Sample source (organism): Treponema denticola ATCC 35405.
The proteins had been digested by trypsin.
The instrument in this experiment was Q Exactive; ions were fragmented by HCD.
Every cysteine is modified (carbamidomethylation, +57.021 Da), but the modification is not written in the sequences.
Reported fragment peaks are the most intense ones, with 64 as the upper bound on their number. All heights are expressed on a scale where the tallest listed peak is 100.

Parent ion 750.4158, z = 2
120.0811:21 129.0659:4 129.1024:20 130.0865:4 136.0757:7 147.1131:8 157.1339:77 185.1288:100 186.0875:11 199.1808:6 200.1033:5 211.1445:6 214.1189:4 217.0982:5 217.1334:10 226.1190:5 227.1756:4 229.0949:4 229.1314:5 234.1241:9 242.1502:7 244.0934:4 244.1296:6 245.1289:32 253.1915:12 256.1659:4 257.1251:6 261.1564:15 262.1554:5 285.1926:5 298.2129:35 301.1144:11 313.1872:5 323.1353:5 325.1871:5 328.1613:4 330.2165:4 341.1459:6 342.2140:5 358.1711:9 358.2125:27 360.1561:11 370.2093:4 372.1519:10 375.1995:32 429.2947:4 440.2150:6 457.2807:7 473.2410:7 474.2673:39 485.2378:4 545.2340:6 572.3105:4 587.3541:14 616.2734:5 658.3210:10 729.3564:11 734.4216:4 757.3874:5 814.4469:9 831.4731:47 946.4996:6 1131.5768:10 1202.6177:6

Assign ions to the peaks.
147.1131 [y1], 261.1564 [y2], 375.1995 [y3], 474.2673 [y4], 587.3541 [y5], 734.4216 [y6], 831.4731 [y7], 946.4996 [y8], 1131.5768 [y11], 1202.6177 [y12], 185.1288 [b2], 298.2129 [b3], 129.1024 [y1-H2O], 130.0865 [y1-NH3], 244.1296 [y2-NH3], 358.1711 [y3-NH3], 814.4469 [y7-NH3], 157.1339 [a2], 129.0659 [internal AG], 186.0875 [internal AGG], 199.1808 [internal LL-CO], 214.1189 [internal VN], 217.1334 [internal PF-CO], 227.1756 [internal LL], 229.0949 [internal NN], 242.1502 [internal LAG], 244.0934 [internal GAD], 245.1289 [internal PF], 257.1251 [internal AGGA], 301.1144 [internal GGAD], 328.1613 [internal VNN], 341.1459 [internal GADP], 358.2125 [internal PFI], 360.1561 [internal DPF], 457.2807 [internal PFIV], 473.2410 [internal DPFI], 120.0811 [imm F]

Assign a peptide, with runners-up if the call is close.
ALLAGGADPFIVNNK
Certainty: 0.99

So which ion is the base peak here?
Ion b2 is the peak at m/z 185.1288: the first 2 residues (AL), charge 1+.

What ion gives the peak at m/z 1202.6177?
mz=1202.6177; ion=y12; description=the last 12 residues (AGGADPFIVNNK), charge 1+

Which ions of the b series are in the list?
b2 and b3.

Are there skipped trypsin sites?
Count: 0.